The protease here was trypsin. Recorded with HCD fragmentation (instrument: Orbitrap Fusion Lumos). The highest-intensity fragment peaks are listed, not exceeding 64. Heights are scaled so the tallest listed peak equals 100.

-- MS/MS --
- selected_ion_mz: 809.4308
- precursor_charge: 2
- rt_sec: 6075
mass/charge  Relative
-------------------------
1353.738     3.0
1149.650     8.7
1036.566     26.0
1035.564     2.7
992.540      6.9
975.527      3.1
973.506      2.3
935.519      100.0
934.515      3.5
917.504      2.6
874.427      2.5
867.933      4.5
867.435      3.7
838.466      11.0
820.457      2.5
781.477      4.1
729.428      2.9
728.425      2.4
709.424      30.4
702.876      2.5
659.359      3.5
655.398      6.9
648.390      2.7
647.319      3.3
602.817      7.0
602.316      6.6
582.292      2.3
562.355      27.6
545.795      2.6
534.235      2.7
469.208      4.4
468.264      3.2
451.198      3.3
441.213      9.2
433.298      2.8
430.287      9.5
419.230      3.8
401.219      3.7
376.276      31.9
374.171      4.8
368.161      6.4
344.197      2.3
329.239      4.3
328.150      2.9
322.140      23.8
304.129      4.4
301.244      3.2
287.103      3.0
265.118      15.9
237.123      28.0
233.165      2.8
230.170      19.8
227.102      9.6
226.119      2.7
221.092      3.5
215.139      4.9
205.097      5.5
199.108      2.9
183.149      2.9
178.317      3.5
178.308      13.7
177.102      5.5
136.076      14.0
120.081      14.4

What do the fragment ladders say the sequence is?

For precursor m/z 809.4308 and charge 2+: neutral mass 1616.847 Da.

The y-ion series, read from the C-terminus, with a start of 19.018 (water plus a proton):
y1 376.276: +357.258 = K(+229.16)
y2 562.355: +186.079 = W
y3 709.424: +147.069 = F
y4 838.466: +129.042 = E
y5 935.519: +97.053 = P
y6 1036.566: +101.047 = T
y7 1149.650: +113.084 = L/I
y9 1353.738: +204.088 = possibly F + G (order not shown)
Remaining mass between the last y ion and MH+: 264.12 = possibly T + Y (order not shown)

b series, read from the N-terminus, starting from a proton (1.007):
b2 265.118: +264.111 = possibly T + Y (order not shown)
b3 322.140: +57.022 = G
b4 469.208: +147.068 = F
b5 582.292: +113.084 = L/I

Partial sequence: [gap 264.111]GFLTPEFWK(+229.16). I and L are not distinguished.

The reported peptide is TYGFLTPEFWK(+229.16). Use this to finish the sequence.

The gap of 264.111 is TY, calculated 264.111.
The whole peptide comes to 1616.844 Da, against 1616.847 measured.

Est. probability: 99%
Assignments: 120.081 (imm. F) | 136.076 (imm. Y) | 177.102 (internal GF-CO) | 199.108 (internal TP) | 205.097 (internal GF) | 215.139 (internal LT) | 221.092 (internal YG) | 227.102 (internal PE) | 230.170 (cleaved tag) | 237.123 (a2) | 265.118 (b2) | 304.129 (b3-H2O) | 322.140 (b3) | 328.150 (internal TPE) | 368.161 (internal YGF) | 374.171 (internal PEF) | 376.276 (y1) | 419.230 (internal GFLT) | 441.213 (a4) | 451.198 (b4-H2O) | 468.264 (y5^2) | 469.208 (b4) | 562.355 (y2) | 582.292 (b5) | 709.424 (y3) | 820.457 (y4-H2O) | 838.466 (y4) | 917.504 (y5-H2O) | 935.519 (y5) | 1036.566 (y6) | 1149.650 (y7) | 1353.738 (y9)